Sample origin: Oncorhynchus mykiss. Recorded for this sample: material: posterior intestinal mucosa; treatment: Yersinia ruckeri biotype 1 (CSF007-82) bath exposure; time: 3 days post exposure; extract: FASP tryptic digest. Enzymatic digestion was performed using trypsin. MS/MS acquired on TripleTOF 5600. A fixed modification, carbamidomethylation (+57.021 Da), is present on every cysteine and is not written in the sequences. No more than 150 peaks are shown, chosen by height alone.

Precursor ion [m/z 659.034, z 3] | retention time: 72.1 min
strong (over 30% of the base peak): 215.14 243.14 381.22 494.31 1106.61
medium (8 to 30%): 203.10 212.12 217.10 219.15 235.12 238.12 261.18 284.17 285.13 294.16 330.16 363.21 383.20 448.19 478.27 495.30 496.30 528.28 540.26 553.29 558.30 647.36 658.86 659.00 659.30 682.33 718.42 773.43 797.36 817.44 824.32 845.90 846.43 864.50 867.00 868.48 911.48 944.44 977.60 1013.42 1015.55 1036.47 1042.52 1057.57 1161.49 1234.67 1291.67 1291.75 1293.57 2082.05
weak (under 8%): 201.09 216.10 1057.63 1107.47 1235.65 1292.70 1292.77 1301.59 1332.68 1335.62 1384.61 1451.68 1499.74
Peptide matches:
1. ELVATGLGGAELEQLLPHK | 0.90
Modified residues: none | Formula: C88H147N23O28 | Matched intensity: 38% | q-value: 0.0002 | Species: Oncorhynchus mykiss | Observed mass: 1974.080 Da
Explained peaks: a2 215.14; b2 243.14; y2 284.17; y3 381.22; y4 494.31; y4 M+1 495.30; b6-H2O 553.29; y6-NH3 718.42; y15-NH3 2+ 773.43; y16 2+ 817.44; y7 864.50; y17 2+ 867.00; y9 1106.61; y11 1234.67; y12 1291.67